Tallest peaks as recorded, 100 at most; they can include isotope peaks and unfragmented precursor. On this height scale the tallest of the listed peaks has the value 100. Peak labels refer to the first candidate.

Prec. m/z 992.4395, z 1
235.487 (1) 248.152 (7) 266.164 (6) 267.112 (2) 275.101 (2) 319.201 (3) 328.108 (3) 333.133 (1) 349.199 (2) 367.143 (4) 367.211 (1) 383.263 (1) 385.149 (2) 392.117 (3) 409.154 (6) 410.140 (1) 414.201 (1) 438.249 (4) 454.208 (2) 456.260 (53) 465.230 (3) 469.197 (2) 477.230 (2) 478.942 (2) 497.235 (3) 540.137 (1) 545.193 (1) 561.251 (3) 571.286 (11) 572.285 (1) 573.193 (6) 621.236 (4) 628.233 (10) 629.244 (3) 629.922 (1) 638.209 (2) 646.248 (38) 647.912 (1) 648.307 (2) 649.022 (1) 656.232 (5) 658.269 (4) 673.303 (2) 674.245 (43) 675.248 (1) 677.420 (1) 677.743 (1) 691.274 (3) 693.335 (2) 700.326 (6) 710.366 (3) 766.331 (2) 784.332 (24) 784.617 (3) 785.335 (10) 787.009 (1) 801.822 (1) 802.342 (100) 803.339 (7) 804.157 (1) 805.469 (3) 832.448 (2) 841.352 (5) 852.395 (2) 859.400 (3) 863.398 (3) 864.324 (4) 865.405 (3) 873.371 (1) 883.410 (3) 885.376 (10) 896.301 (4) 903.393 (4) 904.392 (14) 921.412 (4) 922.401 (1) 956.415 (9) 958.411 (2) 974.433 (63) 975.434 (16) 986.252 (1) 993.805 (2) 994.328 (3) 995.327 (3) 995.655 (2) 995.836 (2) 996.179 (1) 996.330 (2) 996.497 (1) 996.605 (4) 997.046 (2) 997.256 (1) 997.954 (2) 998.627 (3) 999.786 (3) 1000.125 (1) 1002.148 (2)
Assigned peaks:
mz,ion
319.201,y3 +KTA
456.260,y4 +H
571.286,y5 +D
700.326,y6 +E
863.398,y7 +Y
674.245,b5
802.342,b6 +K
903.393,b7 +T
438.249,y4-H2O
656.232,b5-H2O
784.332,b6-H2O
885.376,b7-H2O
646.248,a5
974.433,precursor-H2O
266.164,int(HK)
349.199,int(HKT-H2O)
367.211,int(HKT)
572.285,y5 iso1
675.248,b5 iso1
785.335,b6-H2O iso1
803.339,b6 iso1
975.434,precursor-H2O iso1
Proposed sequence: EYEDHKTA
Chance of being right: 0.99
Competing matches: none in contention
Molecular formula: C42H61N11O17 | Error: +7.6 ppm | Intensity explained: 67% | From protein: Heterogeneous nuclear ribonucleoprotein Q (SYNCRIP, O60506) | Protein positions: 292-299 | Taxon: Homo sapiens | Precursor neutral mass: 991.432 Da | Stretches of unproven order: none

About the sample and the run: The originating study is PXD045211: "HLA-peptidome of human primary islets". Sample organism: Homo sapiens. The study asks how interferon-alpha changes the HLA class I peptide repertoire presented by pancreatic beta cells, relevant to type 1 diabetes. This dataset holds the validation arm: HLA-I-bound peptides eluted from untreated primary human islet preparations from two non-diabetic donors, each injected twice. Sample conditions: material: pancreatic islets; clinical group: non-diabetic donor; treatment: none (untreated); extract: HLA class I-bound peptides (W6/32 immunoprecipitation). The peptides under study were measured in the absence of a protease digestion step. Mass spectrometer used: timsTOF SCP.